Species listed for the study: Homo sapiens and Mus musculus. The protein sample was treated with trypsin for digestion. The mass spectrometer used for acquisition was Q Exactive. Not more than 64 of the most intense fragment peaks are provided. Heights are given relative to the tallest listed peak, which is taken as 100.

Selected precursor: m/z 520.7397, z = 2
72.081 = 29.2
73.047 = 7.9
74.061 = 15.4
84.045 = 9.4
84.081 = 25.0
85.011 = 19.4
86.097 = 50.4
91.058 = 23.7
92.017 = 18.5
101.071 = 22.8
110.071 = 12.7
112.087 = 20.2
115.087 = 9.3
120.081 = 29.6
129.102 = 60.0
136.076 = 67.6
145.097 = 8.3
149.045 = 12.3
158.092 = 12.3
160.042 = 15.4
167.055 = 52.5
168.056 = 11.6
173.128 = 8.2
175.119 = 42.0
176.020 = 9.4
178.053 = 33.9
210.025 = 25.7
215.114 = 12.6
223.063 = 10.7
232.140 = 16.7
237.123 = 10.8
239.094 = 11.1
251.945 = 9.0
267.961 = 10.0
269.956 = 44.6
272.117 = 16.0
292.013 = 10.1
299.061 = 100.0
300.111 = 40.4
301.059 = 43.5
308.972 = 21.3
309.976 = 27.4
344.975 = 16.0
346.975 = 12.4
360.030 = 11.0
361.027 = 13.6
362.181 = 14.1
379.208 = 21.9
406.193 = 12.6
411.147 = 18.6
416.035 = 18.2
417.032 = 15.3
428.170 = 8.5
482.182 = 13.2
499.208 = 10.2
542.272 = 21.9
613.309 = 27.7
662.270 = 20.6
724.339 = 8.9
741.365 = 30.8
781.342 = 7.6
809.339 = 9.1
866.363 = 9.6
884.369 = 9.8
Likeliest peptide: C[Pyro-carbamidomethyl]RQAYFGR (more likely than not, 75%)
Ion assignments: {"imm(Q-NH3)": 84.045, "imm(Q)": 101.071, "imm(R-NH3)": 112.087, "imm(F)": 120.081, "imm(Y)": 136.076, "y1-NH3": 158.092, "y1": 175.119, "y2-NH3": 215.114, "y2": 232.140, "a2": 272.117, "b2": 300.111, "y3-NH3": 362.181, "y3": 379.208, "b3-NH3": 411.147, "b3": 428.170, "b4-NH3": 482.182, "b4": 499.208, "y4": 542.272, "y5": 613.309, "b5": 662.270, "y6-NH3": 724.339, "y6": 741.365, "a6": 781.342, "b6": 809.339, "b7": 866.363}